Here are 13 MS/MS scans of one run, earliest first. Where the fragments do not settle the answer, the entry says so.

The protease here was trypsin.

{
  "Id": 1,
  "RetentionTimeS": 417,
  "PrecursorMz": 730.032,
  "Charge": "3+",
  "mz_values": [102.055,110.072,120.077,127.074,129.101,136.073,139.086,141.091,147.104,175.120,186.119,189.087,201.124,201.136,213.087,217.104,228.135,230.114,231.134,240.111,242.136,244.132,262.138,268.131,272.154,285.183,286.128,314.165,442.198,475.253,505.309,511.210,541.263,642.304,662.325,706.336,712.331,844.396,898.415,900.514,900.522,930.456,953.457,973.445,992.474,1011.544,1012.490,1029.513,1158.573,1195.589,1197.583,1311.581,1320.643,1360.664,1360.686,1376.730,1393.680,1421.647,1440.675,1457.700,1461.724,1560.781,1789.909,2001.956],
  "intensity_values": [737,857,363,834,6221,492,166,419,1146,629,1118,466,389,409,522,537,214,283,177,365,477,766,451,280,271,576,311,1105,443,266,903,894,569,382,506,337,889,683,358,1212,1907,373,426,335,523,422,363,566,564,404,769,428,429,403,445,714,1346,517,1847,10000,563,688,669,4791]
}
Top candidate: GKPDTQVTSDEEPSKLNVDK isolated at M+1
Confidence in the match: highly likely
Mods: none
Bonds covered: 8 of 19
Neutral mass: 2187.074 Da (M+1 peak)
Peak identities:
102.055: imm E
244.132: y2-H2O
262.138: y2
475.253: y4
900.514: y8
992.474: y18-H2O++
1011.544: y9-H2O
1012.490: b19-NH3++
1360.664: y12
1461.724: y13
1560.781: y14
1789.909: y16
2001.956: y18

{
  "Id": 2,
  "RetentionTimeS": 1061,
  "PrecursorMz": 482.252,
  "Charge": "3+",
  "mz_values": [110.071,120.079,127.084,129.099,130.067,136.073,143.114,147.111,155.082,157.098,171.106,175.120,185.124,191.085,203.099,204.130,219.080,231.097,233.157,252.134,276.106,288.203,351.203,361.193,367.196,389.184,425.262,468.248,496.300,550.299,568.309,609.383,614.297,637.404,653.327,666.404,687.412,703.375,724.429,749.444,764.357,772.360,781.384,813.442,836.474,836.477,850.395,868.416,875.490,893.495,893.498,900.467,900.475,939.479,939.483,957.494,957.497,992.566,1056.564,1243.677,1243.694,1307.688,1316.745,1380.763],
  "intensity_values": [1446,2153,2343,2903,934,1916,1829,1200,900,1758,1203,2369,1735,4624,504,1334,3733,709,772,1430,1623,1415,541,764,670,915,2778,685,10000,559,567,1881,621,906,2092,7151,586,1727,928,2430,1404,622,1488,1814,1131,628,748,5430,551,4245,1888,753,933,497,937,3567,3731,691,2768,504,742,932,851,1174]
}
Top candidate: no reliable match
Neutral mass: 1443.734 Da

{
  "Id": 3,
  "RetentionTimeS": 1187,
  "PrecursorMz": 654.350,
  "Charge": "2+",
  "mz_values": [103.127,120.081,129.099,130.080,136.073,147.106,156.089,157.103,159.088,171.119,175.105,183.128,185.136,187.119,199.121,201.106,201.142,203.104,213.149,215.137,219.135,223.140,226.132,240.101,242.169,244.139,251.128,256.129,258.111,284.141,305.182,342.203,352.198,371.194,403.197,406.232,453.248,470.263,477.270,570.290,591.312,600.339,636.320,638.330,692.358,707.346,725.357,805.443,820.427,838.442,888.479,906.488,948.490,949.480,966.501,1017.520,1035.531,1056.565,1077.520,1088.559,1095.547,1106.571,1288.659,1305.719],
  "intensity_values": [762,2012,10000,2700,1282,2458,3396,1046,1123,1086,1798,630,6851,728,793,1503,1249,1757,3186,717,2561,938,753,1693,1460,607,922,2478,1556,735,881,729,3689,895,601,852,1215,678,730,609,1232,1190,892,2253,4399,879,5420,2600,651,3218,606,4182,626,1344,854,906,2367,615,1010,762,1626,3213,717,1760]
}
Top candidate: VLEQLSGQTPVH
Confidence in the match: almost certain
Mods: none
Bonds covered: 7 of 11
Neutral mass: 1306.685 Da
Peak identities:
342.203: b3
352.198: y3
371.194: LEQ internal
453.248: y4
470.263: b4
638.330: y6
707.346: y7-H2O
725.357: y7
820.427: y8-H2O
838.442: y8
948.490: y9-H2O
949.480: y9-NH3
966.501: y9
1035.531: b10-H2O
1077.520: y10-H2O
1095.547: y10

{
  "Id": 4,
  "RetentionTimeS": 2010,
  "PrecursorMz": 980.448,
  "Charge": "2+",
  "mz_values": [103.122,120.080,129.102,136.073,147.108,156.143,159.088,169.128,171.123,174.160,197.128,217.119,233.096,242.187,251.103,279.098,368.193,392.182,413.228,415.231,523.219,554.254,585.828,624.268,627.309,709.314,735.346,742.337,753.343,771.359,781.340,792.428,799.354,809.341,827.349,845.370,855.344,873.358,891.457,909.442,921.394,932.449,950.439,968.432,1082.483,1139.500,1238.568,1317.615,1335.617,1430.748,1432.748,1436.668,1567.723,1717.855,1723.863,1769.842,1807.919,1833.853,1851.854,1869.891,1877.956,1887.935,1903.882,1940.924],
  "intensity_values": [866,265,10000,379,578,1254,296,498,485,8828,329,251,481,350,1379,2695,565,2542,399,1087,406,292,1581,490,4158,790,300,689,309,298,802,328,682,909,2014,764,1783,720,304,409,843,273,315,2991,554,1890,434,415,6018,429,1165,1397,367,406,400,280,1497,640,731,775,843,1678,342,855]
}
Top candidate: DYIMTPVGNPEDPDGPNK isolated at M+1
Confidence in the match: almost certain
Mods: none
Bonds covered: 11 of 17
Neutral mass: 1958.881 Da (M+1 peak)
Peak identities:
129.102: y1-H2O
251.103: a2
279.098: b2
368.193: PVGN internal
392.182: b3
415.231: y4
523.219: b4
624.268: b5
627.309: y6
742.337: y7
968.432: y9
1082.483: y10
1139.500: y11
1238.568: y12
1317.615: y13-H2O
1335.617: y13
1436.668: y14
1567.723: y15

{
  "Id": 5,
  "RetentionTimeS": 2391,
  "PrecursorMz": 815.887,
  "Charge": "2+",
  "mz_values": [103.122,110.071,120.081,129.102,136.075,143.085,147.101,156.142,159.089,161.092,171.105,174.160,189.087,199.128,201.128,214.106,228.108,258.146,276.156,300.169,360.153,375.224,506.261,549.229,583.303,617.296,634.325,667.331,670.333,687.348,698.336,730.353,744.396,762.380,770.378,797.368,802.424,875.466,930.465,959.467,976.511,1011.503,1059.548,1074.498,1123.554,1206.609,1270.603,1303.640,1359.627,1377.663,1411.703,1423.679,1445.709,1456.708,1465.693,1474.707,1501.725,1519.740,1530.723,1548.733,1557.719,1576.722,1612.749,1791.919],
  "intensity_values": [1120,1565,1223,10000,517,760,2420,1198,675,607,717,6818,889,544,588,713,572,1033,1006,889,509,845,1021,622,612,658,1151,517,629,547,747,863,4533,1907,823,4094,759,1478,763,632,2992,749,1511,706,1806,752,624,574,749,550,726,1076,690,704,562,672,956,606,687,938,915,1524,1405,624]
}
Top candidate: STGNFM[Oxidation]TLQQMVEK isolated at M+1
Confidence in the match: almost certain
Mods: oxidation on M6
Bonds covered: 10 of 13
Neutral mass: 1629.759 Da (M+1 peak)
Peak identities:
120.081: imm F
129.102: y1-H2O
161.092: a2
189.087: b2
258.146: y2-H2O
276.156: y2
360.153: b4
375.224: y3
506.261: y4
617.296: y5-NH3
634.325: y5
762.380: y6
875.466: y7
976.511: y8
1059.548: y9-CH4SO
1123.554: y9
1270.603: y10
1423.679: y12-H2O

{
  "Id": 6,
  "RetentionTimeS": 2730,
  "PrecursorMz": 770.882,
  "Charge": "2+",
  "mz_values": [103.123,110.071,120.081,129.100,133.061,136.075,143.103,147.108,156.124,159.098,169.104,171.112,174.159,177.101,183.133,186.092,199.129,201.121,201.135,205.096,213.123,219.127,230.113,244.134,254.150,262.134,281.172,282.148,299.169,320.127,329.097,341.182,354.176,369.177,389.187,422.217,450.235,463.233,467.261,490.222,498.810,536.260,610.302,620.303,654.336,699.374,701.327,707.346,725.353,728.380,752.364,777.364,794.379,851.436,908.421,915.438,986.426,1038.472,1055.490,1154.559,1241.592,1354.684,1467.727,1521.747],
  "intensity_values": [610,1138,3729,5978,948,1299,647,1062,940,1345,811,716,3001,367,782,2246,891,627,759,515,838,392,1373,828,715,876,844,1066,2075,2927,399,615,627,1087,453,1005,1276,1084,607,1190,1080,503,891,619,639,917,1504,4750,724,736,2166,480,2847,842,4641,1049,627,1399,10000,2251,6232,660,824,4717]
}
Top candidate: QGISVFNSPFSNSR isolated at M+1
Confidence in the match: almost certain
Mods: none
Bonds covered: 7 of 13
Neutral mass: 1539.749 Da (M+1 peak)
Peak identities:
120.081: imm F
171.112: GI internal
201.121: IS internal
282.148: b3-NH3
299.169: b3
369.177: b4-NH3
467.261: b5-H2O
707.346: y6
794.379: y7
908.421: y8
1038.472: y9-NH3
1055.490: y9
1154.559: y10
1241.592: y11
1354.684: y12

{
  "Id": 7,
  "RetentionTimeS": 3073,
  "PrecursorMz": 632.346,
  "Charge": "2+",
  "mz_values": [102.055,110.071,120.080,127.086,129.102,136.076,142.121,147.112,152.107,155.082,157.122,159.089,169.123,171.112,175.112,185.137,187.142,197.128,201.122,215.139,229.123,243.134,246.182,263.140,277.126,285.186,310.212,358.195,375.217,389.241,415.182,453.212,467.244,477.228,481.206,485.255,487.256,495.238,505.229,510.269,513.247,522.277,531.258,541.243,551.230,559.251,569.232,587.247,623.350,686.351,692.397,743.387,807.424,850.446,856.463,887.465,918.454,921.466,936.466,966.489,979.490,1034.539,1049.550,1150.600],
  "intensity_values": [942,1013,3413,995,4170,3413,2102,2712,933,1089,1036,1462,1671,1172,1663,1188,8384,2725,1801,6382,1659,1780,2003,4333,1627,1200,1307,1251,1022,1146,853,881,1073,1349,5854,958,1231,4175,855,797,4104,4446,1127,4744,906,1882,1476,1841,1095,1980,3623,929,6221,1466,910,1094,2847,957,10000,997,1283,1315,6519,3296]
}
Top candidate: LTIEDGIFEVK
Confidence in the match: almost certain
Mods: none
Bonds covered: 7 of 10
Neutral mass: 1262.677 Da
Peak identities:
102.055: imm E
120.080: imm F
129.102: y1-H2O
147.112: y1
171.112: GI internal
187.142: a2
197.128: b2-H2O
215.139: b2
243.134: IE internal
246.182: y2
310.212: b3-H2O
358.195: y3-NH3
415.182: IEDG internal
692.397: y6
807.424: y7
918.454: y8-H2O
936.466: y8
1049.550: y9
1150.600: y10

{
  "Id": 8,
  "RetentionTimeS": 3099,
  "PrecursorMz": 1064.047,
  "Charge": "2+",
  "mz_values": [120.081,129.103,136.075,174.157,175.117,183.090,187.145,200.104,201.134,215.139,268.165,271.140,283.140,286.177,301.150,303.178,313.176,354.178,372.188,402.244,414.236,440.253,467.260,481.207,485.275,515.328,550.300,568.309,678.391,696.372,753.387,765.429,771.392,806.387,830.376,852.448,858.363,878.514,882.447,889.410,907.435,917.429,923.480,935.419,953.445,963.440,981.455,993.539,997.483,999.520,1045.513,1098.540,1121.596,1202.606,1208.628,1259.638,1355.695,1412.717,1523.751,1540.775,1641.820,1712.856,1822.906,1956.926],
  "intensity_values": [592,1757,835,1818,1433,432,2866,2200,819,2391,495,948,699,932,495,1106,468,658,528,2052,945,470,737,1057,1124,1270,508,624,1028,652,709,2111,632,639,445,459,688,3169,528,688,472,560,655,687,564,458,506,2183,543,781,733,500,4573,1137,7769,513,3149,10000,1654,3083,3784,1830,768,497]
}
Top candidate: TIAQATQGFSGADLSYIVQR isolated at M+1
Confidence in the match: almost certain
Mods: none
Bonds covered: 17 of 19
Neutral mass: 2126.079 Da (M+1 peak)
Peak identities:
120.081: imm F
136.075: imm Y
175.117: y1
187.145: a2
200.104: AQ internal
215.139: b2
268.165: b3-H2O
271.140: AQA internal
283.140: QAT-H2O internal
286.177: b3
301.150: QAT internal
303.178: y2
372.188: AQAT internal
402.244: y3
414.236: b4
467.260: b5-H2O
485.275: b5
515.328: y4
568.309: b6-H2O
678.391: y5
696.372: b7-H2O
753.387: b8-H2O
765.429: y6
771.392: b8
878.514: y7
993.539: y8
1045.513: b11-NH3
1121.596: y10
1208.628: y11
1355.695: y12
1412.717: y13
1523.751: y14-NH3
1540.775: y14
1641.820: y15
1712.856: y16
1822.906: y17-H2O

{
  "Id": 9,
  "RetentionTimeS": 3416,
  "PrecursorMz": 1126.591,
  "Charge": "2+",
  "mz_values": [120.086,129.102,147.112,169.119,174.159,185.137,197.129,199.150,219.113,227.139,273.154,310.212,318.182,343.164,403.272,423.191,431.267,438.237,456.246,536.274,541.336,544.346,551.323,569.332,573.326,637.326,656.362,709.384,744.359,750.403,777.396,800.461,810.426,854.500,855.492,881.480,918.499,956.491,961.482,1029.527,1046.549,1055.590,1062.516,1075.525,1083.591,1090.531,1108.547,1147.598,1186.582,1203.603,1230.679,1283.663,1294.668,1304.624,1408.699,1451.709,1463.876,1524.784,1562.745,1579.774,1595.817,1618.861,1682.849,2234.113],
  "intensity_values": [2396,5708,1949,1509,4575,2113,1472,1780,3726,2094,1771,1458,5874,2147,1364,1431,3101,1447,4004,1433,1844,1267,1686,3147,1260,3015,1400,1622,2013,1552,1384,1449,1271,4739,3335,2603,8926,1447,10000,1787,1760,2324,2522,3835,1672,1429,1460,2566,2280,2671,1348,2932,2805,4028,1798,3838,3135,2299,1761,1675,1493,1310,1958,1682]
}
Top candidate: SPTGLLSATQ[Deamidated]FTQPALTLM[Oxidation]EK isolated at M+1
Confidence in the match: about even
Next best: SPTGLLSATQFTQPALTLM[Oxidation]EK isolated at M+2, about even
The 1 Da shift has two readings: isotope or deamidation.
Neutral mass: 2251.167 Da (M+1 peak)
Peak identities for the first candidate:
129.102: y1-H2O
147.112: y1
343.164: b4
423.191: y3
438.237: b5-H2O
456.246: b5
536.274: y4
541.336: a6
551.323: b6-H2O
569.332: b6
573.326: y5-CH4SO
637.326: y5
656.362: b7
709.384: b8-H2O
750.403: y6
810.426: b9-H2O
854.500: y8-CH4SO
918.499: y8
1029.527: y9-NH3
1046.549: y9
1147.598: y10
1230.679: y11-CH4SO
1294.668: y11
1524.784: y13
1595.817: y14
1682.849: y15

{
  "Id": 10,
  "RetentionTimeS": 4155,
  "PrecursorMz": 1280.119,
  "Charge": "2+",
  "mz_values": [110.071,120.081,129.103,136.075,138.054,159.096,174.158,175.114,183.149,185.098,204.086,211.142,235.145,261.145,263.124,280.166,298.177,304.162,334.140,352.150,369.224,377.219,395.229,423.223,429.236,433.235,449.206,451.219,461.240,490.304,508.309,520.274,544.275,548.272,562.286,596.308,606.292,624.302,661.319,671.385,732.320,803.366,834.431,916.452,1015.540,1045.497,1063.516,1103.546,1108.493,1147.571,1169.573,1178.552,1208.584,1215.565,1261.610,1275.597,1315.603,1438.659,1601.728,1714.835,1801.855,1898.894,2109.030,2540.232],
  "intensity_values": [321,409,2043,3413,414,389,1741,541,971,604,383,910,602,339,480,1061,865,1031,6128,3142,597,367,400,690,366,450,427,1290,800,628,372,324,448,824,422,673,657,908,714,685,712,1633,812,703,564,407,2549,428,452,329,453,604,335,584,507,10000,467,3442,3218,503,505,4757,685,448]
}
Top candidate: STYVPLPSIYYPDFIAANQDER
Confidence in the match: almost certain
Mods: none
Bonds covered: 13 of 21
Neutral mass: 2558.223 Da
Peak identities:
120.081: imm F
136.075: imm Y
183.149: PL-CO internal
211.142: PL internal
280.166: LPS-H2O internal
298.177: LPS internal
304.162: y2
334.140: b3-H2O
352.150: b3
395.229: PLPS internal
423.223: a4
451.219: b4
461.240: TYVP internal
520.274: a5
544.275: PDFIA internal
548.272: b5
624.302: PSIYY internal
803.366: y7
916.452: y8
1063.516: y9
1178.552: y10
1275.597: y11
1438.659: y12
1601.728: y13
1801.855: y15
1898.894: y16
2109.030: y18

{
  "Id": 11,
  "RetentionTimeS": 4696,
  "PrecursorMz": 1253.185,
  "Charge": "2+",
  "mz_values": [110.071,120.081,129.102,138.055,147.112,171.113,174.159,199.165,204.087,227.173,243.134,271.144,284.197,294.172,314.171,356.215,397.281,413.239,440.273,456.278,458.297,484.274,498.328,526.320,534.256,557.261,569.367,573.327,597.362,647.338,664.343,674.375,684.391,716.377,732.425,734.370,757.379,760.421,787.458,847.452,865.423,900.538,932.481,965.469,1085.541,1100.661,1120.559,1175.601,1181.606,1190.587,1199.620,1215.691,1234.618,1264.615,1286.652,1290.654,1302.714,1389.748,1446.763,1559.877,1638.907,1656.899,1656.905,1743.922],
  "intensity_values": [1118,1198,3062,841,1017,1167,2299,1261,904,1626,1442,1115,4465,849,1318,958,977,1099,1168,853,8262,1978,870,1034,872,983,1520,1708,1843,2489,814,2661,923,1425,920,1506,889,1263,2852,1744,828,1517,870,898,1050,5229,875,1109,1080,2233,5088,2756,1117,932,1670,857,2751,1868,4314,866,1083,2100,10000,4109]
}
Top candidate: GILLEAYSPLGSSN[Deamidated]SLLLTDPTIK isolated at M+2
Confidence in the match: highly likely
Mods: deamidation on N14
Bonds covered: 19 of 23
Neutral mass: 2504.355 Da (M+2 peak)
Peak identities:
129.102: y1-H2O
147.112: y1
171.113: b2
227.173: IL internal
243.134: LE internal
284.197: b3
314.171: LEA internal
356.215: LLE internal
397.281: b4
458.297: y4
498.328: a5
526.320: b5
569.367: a6
573.327: y5
597.362: b6
674.375: y6
732.425: a7
760.421: b7
787.458: y7
847.452: b8
900.538: y8
1100.661: y10
1215.691: y11
1302.714: y12
1389.748: y13
1446.763: y14
1559.877: y15
1638.907: y16-H2O
1656.905: y16
1743.922: y17

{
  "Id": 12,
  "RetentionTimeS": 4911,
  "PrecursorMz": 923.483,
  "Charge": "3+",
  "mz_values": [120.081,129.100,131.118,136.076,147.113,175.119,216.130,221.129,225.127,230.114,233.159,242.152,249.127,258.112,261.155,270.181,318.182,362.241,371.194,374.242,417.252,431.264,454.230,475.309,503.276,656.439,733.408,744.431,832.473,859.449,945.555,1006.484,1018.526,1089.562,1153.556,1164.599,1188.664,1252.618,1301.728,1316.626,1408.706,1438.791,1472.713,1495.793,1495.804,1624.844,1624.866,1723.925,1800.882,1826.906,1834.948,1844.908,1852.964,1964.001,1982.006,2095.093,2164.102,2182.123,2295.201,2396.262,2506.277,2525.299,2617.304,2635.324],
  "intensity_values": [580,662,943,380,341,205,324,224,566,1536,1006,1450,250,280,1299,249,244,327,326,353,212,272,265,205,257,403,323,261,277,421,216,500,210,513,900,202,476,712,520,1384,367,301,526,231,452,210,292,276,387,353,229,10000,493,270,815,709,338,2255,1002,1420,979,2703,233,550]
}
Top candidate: LQETLSLEEVEGHLNEIVEEISKK isolated at M+2
Confidence in the match: almost certain
Mods: none
Bonds covered: 17 of 23
Neutral mass: 2767.427 Da (M+2 peak)
Peak identities:
147.113: y1
225.127: b2-NH3
242.152: b2
362.241: y3
371.194: b3
454.230: b4-H2O
733.408: y6
832.473: y7
945.555: y8
1301.728: y11
1438.791: y12
1495.804: y13
1624.844: y14
1723.925: y15
1834.948: y16-H2O
1852.964: y16
1964.001: y17-H2O
1982.006: y17
2095.093: y18
2164.102: y19-H2O
2182.123: y19
2295.201: y20
2396.262: y21
2525.299: y22
2635.324: y23-H2O

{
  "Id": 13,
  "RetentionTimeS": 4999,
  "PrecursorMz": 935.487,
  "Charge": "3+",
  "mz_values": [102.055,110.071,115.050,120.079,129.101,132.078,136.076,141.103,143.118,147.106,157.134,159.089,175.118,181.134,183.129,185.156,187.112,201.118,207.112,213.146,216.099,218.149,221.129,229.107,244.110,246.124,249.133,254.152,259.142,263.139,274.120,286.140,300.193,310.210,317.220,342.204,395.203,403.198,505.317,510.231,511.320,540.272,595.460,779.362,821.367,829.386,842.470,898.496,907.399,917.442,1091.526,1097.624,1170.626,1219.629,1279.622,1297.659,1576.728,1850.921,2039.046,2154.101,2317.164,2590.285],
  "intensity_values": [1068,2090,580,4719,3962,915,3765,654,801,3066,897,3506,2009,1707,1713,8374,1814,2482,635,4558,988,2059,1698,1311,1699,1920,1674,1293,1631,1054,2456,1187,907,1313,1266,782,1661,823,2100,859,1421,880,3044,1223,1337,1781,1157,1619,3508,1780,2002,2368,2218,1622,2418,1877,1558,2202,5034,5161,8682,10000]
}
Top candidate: LVSWYDNEFGYSTRVVDLVELVAK isolated at M+2
Confidence in the match: highly likely
Mods: none
Bonds covered: 8 of 23
Neutral mass: 2803.439 Da (M+2 peak)
Peak identities:
102.055: imm E
120.079: imm F
129.101: y1-H2O
136.076: imm Y
218.149: y2
300.193: b3
317.220: y3
342.204: LVE internal
898.496: y16++
2039.046: y18
2154.101: y19
2317.164: y20
2590.285: y22